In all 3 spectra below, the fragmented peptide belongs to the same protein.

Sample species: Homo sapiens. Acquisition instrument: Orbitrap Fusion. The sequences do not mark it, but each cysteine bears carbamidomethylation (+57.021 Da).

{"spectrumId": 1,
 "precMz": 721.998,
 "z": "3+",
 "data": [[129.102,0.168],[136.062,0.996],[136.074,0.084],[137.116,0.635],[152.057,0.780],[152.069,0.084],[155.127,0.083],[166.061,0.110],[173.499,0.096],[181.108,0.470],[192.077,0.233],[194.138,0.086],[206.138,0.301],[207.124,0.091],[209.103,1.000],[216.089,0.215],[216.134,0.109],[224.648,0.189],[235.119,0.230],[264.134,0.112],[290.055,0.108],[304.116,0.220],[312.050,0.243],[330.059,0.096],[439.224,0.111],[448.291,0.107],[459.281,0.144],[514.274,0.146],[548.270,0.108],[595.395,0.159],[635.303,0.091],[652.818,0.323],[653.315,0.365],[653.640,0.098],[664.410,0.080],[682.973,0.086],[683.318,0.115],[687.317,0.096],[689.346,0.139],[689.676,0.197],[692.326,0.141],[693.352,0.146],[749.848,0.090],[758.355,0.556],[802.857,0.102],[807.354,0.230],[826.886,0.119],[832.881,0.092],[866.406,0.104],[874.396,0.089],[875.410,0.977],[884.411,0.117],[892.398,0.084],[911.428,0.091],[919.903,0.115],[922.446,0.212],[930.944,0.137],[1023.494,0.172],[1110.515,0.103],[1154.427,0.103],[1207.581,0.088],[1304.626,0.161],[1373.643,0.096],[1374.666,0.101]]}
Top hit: K[+8.0142]S[+79.9663]PVGK[+8.0142]S[+79.9663]PPSTGSTYGSSQK[+8.0142]
Assignment confidence: 99%
Close rivals: none
Peak annotations: 136.074 = imm Y, 137.116 = y(1)-H2O, 155.127 = y(1), 206.138 = b(2)-H3PO4, 304.116 = b(2), 459.281 = b(5)-H3PO4, 514.274 = y(5), 595.395 = b(6)-H3PO4, 652.818 = y(13)^2, 653.315 = y(13)^2 isotope, 689.346 = prec-H3PO4^3, 689.676 = prec-H3PO4^3 isotope, 832.881 = y(16)^2, 922.446 = y(9), 930.944 = y(18)^2, 1023.494 = y(10), 1110.515 = y(11), 1207.581 = y(12), 1304.626 = y(13), 1373.643 = y(14)-H3PO4, 1374.666 = y(14)-H3PO4 isotope

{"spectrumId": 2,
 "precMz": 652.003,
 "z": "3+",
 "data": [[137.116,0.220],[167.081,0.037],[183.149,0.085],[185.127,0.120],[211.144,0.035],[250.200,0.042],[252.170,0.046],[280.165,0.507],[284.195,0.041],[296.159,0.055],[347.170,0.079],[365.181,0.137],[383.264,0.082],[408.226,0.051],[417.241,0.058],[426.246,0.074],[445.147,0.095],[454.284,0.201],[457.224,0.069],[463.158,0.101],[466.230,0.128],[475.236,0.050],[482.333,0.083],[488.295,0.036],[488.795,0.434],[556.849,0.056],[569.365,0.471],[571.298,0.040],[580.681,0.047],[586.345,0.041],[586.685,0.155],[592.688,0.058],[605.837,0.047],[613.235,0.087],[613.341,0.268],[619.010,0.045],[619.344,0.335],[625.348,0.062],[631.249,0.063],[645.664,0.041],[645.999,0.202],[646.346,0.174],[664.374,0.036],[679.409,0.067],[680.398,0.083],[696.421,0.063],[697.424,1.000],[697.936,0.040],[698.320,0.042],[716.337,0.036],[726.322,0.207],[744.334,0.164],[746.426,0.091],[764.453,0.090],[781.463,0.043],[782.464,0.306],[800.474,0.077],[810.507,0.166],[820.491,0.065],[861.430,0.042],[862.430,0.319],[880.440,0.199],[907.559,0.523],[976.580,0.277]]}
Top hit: ER[+10.0083]S[+79.9663]PALK[+8.0142]S[+79.9663]PLQSVVVR[+10.0083]
Assignment confidence: 99%
Close rivals: none
Peak annotations: 183.149 = PL-CO internal, 185.127 = y(1), 211.144 = PL internal, 250.200 = LK[+8.0142] internal, 284.195 = y(2), 296.159 = b(2), 365.181 = b(3)-H3PO4, 383.264 = y(3), 445.147 = b(3)-H2O, 454.284 = y(8)^2, 463.158 = b(3), 475.236 = b(8)-H3PO4^2, 482.333 = y(4), 488.795 = y(9)-H3PO4^2, 556.849 = y(10)-H3PO4^2, 569.365 = y(5), 605.837 = y(10)^2, 613.235 = b(5)-H2O, 619.344 = prec-H3PO4^3, 631.249 = b(5), 645.999 = prec-H2O^3, 679.409 = y(6)-H2O, 680.398 = y(6)-NH3, 697.424 = y(6), 716.337 = a(6), 726.322 = b(6)-H2O, 744.334 = b(6), 746.426 = y(13)^2, 782.464 = b(7)-H3PO4, 810.507 = y(7), 862.430 = b(7)-H2O, 880.440 = b(7), 907.559 = y(8), 976.580 = y(9)-H3PO4

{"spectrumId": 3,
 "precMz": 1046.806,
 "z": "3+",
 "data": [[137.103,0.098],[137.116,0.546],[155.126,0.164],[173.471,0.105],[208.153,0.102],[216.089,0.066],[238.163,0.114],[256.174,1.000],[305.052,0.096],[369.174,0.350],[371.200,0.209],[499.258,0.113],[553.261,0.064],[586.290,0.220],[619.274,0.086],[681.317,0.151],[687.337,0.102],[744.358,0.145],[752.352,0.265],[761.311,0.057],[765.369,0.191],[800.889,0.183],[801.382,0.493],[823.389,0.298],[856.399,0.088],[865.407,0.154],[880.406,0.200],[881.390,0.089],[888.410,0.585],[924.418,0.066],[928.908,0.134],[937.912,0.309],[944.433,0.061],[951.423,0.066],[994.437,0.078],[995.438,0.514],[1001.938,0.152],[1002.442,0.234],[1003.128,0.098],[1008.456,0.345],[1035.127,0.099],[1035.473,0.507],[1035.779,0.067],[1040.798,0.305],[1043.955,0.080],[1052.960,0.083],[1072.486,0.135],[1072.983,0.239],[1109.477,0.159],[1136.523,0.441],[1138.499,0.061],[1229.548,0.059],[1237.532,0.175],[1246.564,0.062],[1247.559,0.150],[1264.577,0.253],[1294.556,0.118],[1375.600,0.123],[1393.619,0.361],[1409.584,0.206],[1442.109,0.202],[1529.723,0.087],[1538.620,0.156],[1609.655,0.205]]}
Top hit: DSR[+10.0083]PSQAAGDNQGDEAK[+8.0142]EQTFSGGTSQDTK[+8.0142]
Assignment confidence: 99%
Close rivals: none
Peak annotations: 137.116 = y(1)-H2O, 155.126 = y(1), 208.153 = AK[+8.0142] internal, 238.163 = y(2)-H2O, 256.174 = y(2), 369.174 = b(3), 371.200 = y(3), 499.258 = y(4), 553.261 = b(5), 586.290 = y(5), 619.274 = b(12)^2, 681.317 = b(6), 687.337 = y(6), 744.358 = y(7), 752.352 = b(7), 761.311 = b(15)-NH3^2, 765.369 = y(14)^2, 800.889 = y(15)^2, 801.382 = y(8), 823.389 = b(8), 856.399 = y(16)-H2O^2, 865.407 = y(16)^2, 880.406 = b(9), 888.410 = y(9), 928.908 = b(18)-H2O^2, 937.912 = b(18)^2, 951.423 = y(18)^2, 995.438 = b(10), 1001.938 = b(19)^2, 1002.442 = b(19)^2 isotope, 1008.456 = y(29)^3, 1035.473 = y(10), 1040.798 = prec-H2O^3, 1043.955 = b(20)-NH3^2, 1072.486 = y(20)^2, 1072.983 = y(20)^2 isotope, 1109.477 = b(11), 1136.523 = y(11), 1229.548 = y(24)^2, 1237.532 = b(12), 1246.564 = y(12)-H2O, 1247.559 = y(12)-NH3, 1264.577 = y(12), 1294.556 = b(13), 1375.600 = y(13)-H2O, 1393.619 = y(13), 1409.584 = b(14), 1442.109 = b(28)^2, 1529.723 = y(14), 1538.620 = b(15), 1609.655 = b(16)

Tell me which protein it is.
Thyroid hormone receptor-associated protein 3 (THRAP3, Q9Y2W1).

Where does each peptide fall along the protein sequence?
DSRPSQAAGDNQGDEAKEQTFSGGTSQDTK (186-215), ERSPALKSPLQSVVVR (246-261), KSPVGKSPPSTGSTYGSSQK (314-333).

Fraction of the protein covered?
Covered residues: 66/955 (7%).